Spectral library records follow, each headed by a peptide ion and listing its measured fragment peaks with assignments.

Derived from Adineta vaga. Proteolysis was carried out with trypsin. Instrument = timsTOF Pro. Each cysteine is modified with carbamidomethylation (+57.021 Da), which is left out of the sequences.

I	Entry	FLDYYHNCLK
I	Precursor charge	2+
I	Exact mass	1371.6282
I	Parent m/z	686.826
|Product m/z|Relative|Ion|
|-----|-----|-----|
|233.165|11|a2|
|251.102|2||
|261.160|8|b2|
|288.089|2||
|298.156|2||
|301.139|2||
|303.116|2||
|306.143|12||
|351.205|2||
|352.215|2||
|376.188|25|b3|
|388.166|2|internal NCL|
|405.219|3||
|413.144|2||
|417.703|4|y6^2|
|420.226|11|y3|
|442.163|2|internal DYY|
|459.228|1||
|460.237|2||
|509.242|2||
|511.256|8|a4|
|517.243|3|y4-17|
|522.274|2||
|525.234|5||
|528.319|2||
|534.271|28|y4|
|535.834|3||
|539.252|6|b4|
|543.235|4||
|551.225|2||
|575.195|2||
|579.222|6|internal DYYH|
|596.252|3||
|604.282|2|y9-18^2|
|609.365|5||
|610.271|2||
|618.780|3||
|648.272|2||
|652.878|2||
|653.310|8||
|671.329|56|y5|
|675.302|3||
|681.317|3||
|693.238|2||
|693.266|8||
|702.316|3|b5|
|707.289|2||
|710.291|2||
|711.400|4||
|715.458|2||
|726.417|2||
|738.262|4||
|743.380|2||
|758.395|2||
|762.285|4||
|767.419|3||
|790.338|2||
|799.355|2||
|801.487|2||
|806.333|4||
|808.470|5||
|811.372|4||
|817.370|2|y6-17|
|825.297|10||
|834.392|40|y6|
|839.367|6|b6|
|839.385|2||
|844.378|2||
|847.363|2||
|853.295|6||
|858.506|2||
|875.363|7||
|909.471|2||
|938.391|5||
|938.507|3||
|953.420|4|b7|
|966.374|10||
|971.590|9||
|984.382|2||
|997.423|2||
|997.458|44|y7|
|1023.485|2||
|1067.402|2||
|1085.459|3||
|1095.443|7|b8-18|
|1096.476|9||
|1112.481|100|y8|
|1117.515|2||
|1184.632|11||
|1185.612|2||
|1208.539|7|b9-18|
|1225.559|13||
|1225.568|38|y9|
|1227.541|2||
|1327.614|2||
|1354.622|8||
|1372.637|94|precursor|
|1375.785|23||
|2064.568|5||
|5000.000|2||
Reliability: 99%

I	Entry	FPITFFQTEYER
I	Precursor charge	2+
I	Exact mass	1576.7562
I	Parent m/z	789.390
|Product m/z|Relative|Ion|
|-----|-----|-----|
|217.132|2|a2|
|245.129|2|b2|
|246.133|2||
|301.166|1||
|312.191|5|internal PIT|
|329.144|1||
|358.214|5|b3|
|369.226|3||
|427.257|2||
|431.271|3||
|459.263|8|b4|
|467.221|1|y3|
|468.236|1||
|494.251|1||
|508.264|2||
|529.282|2||
|544.294|1||
|560.321|2||
|565.349|11||
|578.329|3||
|588.321|3|b5-18|
|596.264|3|y4|
|602.322|2||
|606.329|8|b5|
|634.351|4||
|641.355|1||
|647.318|1||
|665.315|1||
|667.321|1|y10^2|
|678.360|2||
|678.433|3||
|697.318|9|y5|
|697.370|2||
|700.419|2||
|701.872|2||
|702.380|3||
|706.847|2|y11-18^2|
|725.404|1|a6|
|735.385|1|b6-18|
|753.394|2|b6|
|780.394|2|precursor-18^2|
|792.362|2||
|806.394|1||
|807.362|2|y6-18|
|808.341|1|y6-17|
|825.374|11|y6|
|828.391|1||
|839.451|4||
|841.494|3||
|860.438|2||
|881.470|1|b7|
|905.455|1||
|907.479|2||
|910.486|4||
|942.543|3||
|954.427|1|y7-18|
|972.445|17|y7|
|973.415|1||
|1008.520|1||
|1009.524|1||
|1051.552|2||
|1057.566|6||
|1119.509|16|y8|
|1137.589|1||
|1156.637|2||
|1202.536|1|y9-18|
|1203.638|5||
|1203.642|2||
|1220.557|24|y9|
|1227.669|2||
|1300.689|25||
|1333.641|8|y10|
|1356.710|1||
|1368.667|2||
|1383.723|3||
|1412.690|5|y11-18|
|1430.697|29|y11|
|1509.773|1||
|1559.815|4||
|1560.754|6||
|1577.768|100|precursor|
|1577.833|6||
|1578.680|2||
|2372.266|7||
|2372.370|2||
|3120.493|4||
|3662.478|1||
|5000.000|11||
Reliability: 99%

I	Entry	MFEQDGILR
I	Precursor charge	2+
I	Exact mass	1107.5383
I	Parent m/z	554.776
|Product m/z|Relative|Ion|
|-----|-----|-----|
|206.096|2||
|244.093|1|internal QD|
|249.122|1|internal FE-28|
|251.122|22|a2|
|253.116|2||
|260.197|1||
|271.178|6|y2-17|
|277.119|3|internal FE|
|279.118|3|b2|
|288.202|6|y2|
|329.108|1||
|348.166|1||
|351.168|1||
|351.192|1||
|351.202|1|y6^2|
|355.128|2||
|366.176|2||
|369.176|1||
|380.146|1||
|398.224|1||
|401.276|1||
|401.287|2|y3|
|405.173|1||
|407.210|2|y7-17^2|
|408.160|2|b3|
|412.141|3||
|414.177|2||
|425.189|1||
|441.284|2|y4-17|
|458.311|31|y4|
|459.302|1||
|470.236|2||
|480.242|3||
|484.176|1||
|485.248|1||
|488.307|2||
|489.258|2|y8^2|
|496.237|2||
|513.245|3||
|515.247|1||
|516.266|1||
|517.240|1||
|523.259|1||
|525.233|2||
|530.788|2||
|536.220|1|b4|
|543.239|1||
|546.769|2||
|573.337|29|y5|
|573.362|1||
|594.339|2||
|618.357|3||
|622.339|3||
|625.364|5||
|626.326|2||
|638.309|1||
|640.342|1||
|654.327|1||
|663.404|1||
|665.358|2||
|683.382|2|y6-18|
|684.369|12|y6-17|
|685.357|1||
|701.356|1||
|701.395|61|y6|
|723.378|2||
|734.378|1||
|751.379|11||
|755.485|1||
|761.413|2||
|762.382|1||
|767.430|2||
|771.434|5||
|772.440|13||
|794.401|4||
|812.418|10||
|814.420|7||
|830.381|2||
|830.412|3||
|830.438|100|y7|
|831.476|1||
|849.443|10||
|864.527|2||
|866.485|1||
|869.566|1||
|885.522|2||
|944.450|2||
|959.532|2||
|960.483|3|y8-17|
|963.515|4||
|977.504|34|y8|
|987.491|1||
|988.491|2||
|1060.549|2||
|3325.621|2||
|4988.403|2||
Reliability: 99%

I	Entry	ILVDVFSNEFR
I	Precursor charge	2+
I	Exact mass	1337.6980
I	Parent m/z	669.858
|Product m/z|Relative|Ion|
|-----|-----|-----|
|199.182|2|a2|
|199.194|1||
|215.107|2||
|227.175|7|b2|
|263.103|2||
|322.191|4|y2|
|326.244|3|b3|
|328.186|8|internal LVD|
|348.188|1||
|349.152|1|internal FSN|
|362.173|2|internal DVF|
|392.151|1||
|393.158|1||
|399.260|2||
|412.191|1||
|415.238|1||
|416.191|1||
|417.182|1||
|421.285|1||
|427.254|9|internal LVDV|
|441.271|12|b4|
|447.293|1||
|461.235|1||
|462.295|5||
|463.181|1||
|478.196|2|internal FSNE|
|495.317|2||
|510.297|1||
|512.344|5|a5|
|527.255|2||
|540.340|3|b5|
|547.255|1||
|560.238|2||
|565.271|6|y4|
|574.325|2||
|575.375|3||
|593.332|1||
|602.257|2||
|604.335|1||
|605.403|1||
|617.271|1||
|636.282|1||
|649.304|1||
|652.306|49|y5|
|660.856|1|precursor-18^2|
|677.320|1||
|687.411|1|b6|
|688.462|8||
|690.485|1||
|691.289|2||
|719.484|1||
|724.357|2||
|748.363|1||
|759.498|9||
|765.322|2||
|776.331|1||
|781.343|4||
|784.356|1||
|794.401|2||
|799.375|100|y6|
|799.408|1||
|809.352|1||
|811.352|2||
|821.496|1||
|853.502|2||
|856.438|1||
|874.433|2||
|881.404|1||
|881.429|1||
|888.539|5||
|890.457|6||
|898.440|39|y7|
|898.485|4||
|899.517|1||
|903.608|3||
|931.526|1||
|989.537|1||
|996.429|3||
|1003.569|8||
|1013.423|2||
|1013.469|99|y8|
|1062.573|5||
|1095.510|6|y9-17|
|1112.481|1||
|1112.537|81|y9|
|1112.581|1||
|1122.522|2||
|1150.640|2||
|1151.635|17||
|1212.711|1||
|1224.635|2||
|1225.618|12|y10|
|2984.359|2||
|3193.802|1||
|4772.042|1||
Reliability: 99%

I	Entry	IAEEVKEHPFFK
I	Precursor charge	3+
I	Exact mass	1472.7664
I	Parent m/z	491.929
|Product m/z|Relative|Ion|
|-----|-----|-----|
|239.113|7||
|245.123|6||
|245.128|9||
|253.120|6||
|259.094|10||
|267.148|9||
|294.184|17|y2|
|330.133|15|internal AEE|
|355.165|5||
|381.112|5||
|399.238|5||
|410.207|8||
|418.219|5||
|419.186|7||
|441.250|7|y3|
|442.270|8||
|447.150|6||
|466.285|7||
|466.757|8|y7^2|
|468.243|14||
|484.748|6||
|494.224|8||
|494.274|10|internal VKEH|
|511.224|14||
|514.269|10||
|516.285|9|y8^2|
|520.263|8||
|520.765|8||
|521.244|7||
|534.764|9||
|538.304|100|y4|
|544.247|6||
|548.232|13||
|549.246|13||
|562.254|11||
|588.299|5||
|598.288|10||
|605.262|6||
|605.308|7||
|610.281|10||
|610.310|8||
|611.329|16||
|615.302|8||
|622.348|8||
|623.311|16||
|626.365|6||
|627.825|5||
|636.333|13|y10-18^2|
|636.820|5|y10-17^2|
|640.332|8||
|649.280|26||
|650.320|7||
|662.312|8||
|668.324|19||
|672.328|10|y11-17^2|
|675.371|9|y5|
|676.314|5||
|686.336|18||
|691.311|10||
|700.344|12||
|706.339|7||
|710.365|6||
|720.360|12||
|724.367|19||
|734.345|13||
|742.302|7||
|745.398|6||
|752.346|13||
|752.368|9||
|754.381|5||
|759.318|11||
|774.390|7||
|777.334|7||
|782.354|11||
|786.395|12|y6-18|
|795.400|26||
|804.404|38|y6|
|823.397|23||
|844.394|7||
|885.452|6||
|898.443|6||
|914.492|5|y7-18|
|921.411|15||
|932.502|33|y7|
|933.487|7||
|983.430|15||
|1014.499|10||
|1031.581|22|y8|
|1067.502|5||
|1067.522|18||
|1142.606|36|y9-18|
|1160.611|39|y9|
|1186.606|13||
|1214.593|8||
|1247.590|7||
|1289.664|39|y10|
|1342.679|18|y11-18|
|1348.695|20||
|1360.688|60|y11|
|1542.740|6||
Reliability: 99%